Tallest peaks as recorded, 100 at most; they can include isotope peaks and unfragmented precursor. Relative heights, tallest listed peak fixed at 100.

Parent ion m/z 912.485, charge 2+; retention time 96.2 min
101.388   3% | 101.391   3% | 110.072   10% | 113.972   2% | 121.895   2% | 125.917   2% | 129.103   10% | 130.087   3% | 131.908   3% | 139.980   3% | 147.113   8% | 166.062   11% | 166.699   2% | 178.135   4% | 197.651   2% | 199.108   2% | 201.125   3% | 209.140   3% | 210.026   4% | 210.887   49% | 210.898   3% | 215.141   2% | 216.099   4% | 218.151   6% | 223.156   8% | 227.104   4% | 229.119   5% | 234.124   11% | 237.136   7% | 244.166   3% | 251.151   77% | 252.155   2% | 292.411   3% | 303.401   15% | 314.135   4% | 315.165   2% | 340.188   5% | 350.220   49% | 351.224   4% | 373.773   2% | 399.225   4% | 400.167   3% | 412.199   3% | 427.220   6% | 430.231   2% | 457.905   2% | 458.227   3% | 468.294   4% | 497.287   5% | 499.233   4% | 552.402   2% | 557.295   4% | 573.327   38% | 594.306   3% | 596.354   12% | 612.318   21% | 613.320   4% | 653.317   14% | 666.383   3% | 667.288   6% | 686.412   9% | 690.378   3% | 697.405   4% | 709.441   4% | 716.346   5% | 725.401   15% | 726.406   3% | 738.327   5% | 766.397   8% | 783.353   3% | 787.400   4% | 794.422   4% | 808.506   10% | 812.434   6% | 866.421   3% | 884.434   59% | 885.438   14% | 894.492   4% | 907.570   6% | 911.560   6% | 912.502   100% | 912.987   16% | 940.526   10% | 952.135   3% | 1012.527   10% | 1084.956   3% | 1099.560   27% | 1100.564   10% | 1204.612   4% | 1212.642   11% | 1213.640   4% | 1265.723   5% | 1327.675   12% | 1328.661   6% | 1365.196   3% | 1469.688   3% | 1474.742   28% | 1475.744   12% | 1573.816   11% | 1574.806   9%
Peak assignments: 147.113 [y1 +K], 218.151 [y2 +A], 716.346 [y7], 884.434 [y9 +PA], 1012.527 [y10 +K], 1099.560 [y11 +S], 1212.642 [y12 +I], 1327.675 [y13 +D], 1474.742 [y14 +F], 1573.816 [y15 +V], 251.151 [b2 +LH], 350.220 [b3 +V], 497.287 [b4 +F], 612.318 [b5 +D], 725.401 [b6 +I], 812.434 [b7 +S], 940.526 [b8 +K], 129.103 [y1-18], 130.087 [y1-17], 201.125 [y2-17], 866.421 [y9-18], 594.306 [b5-18], 794.422 [b7-18], 223.156 [a2], 697.405 [a6], 209.140 [internal HV-28], 229.119 [internal DI], 237.136 [internal HV], 499.233 [internal HVFD], 110.072 [Imm-H], 252.155 [b2 M+1], 351.224 [b3 M+1], 613.320 [b5 M+1], 726.406 [b6 M+1], 885.438 [y9 M+1], 1100.564 [y11 M+1], 1213.640 [y12 M+1], 1475.744 [y14 M+1], 1574.806 [y15 M+1]
First choice: LHVFDISKPAC(cam)D(-h2o)GLAAK [85%]
Molecular formula: C82H130N22O23S | Theoretical neutral mass: 1822.9400 Da | Share of listed intensity explained: 51% | Backbone bonds with an ion: 10 of 16 | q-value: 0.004 | Observed mass: 1822.955 Da | Residues the ladder does not order: L1-H2, P9-A10, C11-A15

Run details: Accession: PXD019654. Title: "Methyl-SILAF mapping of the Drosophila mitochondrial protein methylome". The sample derives from Drosophila melanogaster. Digest: trypsin. The fragments were produced by HCD.